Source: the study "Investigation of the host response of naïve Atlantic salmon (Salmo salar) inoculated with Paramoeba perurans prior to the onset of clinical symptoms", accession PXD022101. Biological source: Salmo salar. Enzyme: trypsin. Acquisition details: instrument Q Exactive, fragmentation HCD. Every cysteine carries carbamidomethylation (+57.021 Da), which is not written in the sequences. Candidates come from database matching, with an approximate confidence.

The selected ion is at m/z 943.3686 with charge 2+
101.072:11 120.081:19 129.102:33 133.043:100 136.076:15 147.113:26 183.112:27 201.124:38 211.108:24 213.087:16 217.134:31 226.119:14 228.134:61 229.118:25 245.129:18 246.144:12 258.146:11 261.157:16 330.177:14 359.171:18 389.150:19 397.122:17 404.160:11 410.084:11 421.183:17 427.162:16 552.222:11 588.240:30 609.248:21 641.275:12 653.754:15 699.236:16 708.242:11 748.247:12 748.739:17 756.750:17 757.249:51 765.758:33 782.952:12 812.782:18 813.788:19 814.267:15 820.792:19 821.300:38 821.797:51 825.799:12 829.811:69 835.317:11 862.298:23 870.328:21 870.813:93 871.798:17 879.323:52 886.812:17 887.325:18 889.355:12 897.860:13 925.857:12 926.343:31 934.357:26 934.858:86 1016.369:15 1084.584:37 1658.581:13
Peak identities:
147.113: y1
261.157: y2
421.183: y3
552.222: y4
609.248: y5
1658.581: y13
829.811: y13²⁺
886.812: y14²⁺
228.134: b2
1016.369: b8
129.102: y1-H2O
404.160: y3-NH3
427.162: y7-NH3²⁺
699.236: y11-NH3²⁺
820.792: y13-H2O²⁺
821.300: y13-NH3²⁺
211.108: b2-NH3
835.317: b7-H2O
934.357: p-H2O²⁺
934.858: p-NH3²⁺
359.171: int NPF
120.081: F immonium
133.043: C(cam) immonium
136.076: Y immonium
821.797: y13-NH3²⁺+i
Likeliest peptide: INPFNNDYFNGMCNK and a calcium ion in place of two protons (+37.947 Da), position not fixed by the fragments
ID confidence: fairly confident, 90%
Alternatives: none close
Protein: Complement component C9 (c9, A0A1S3LT49) | Organism: Salmo salar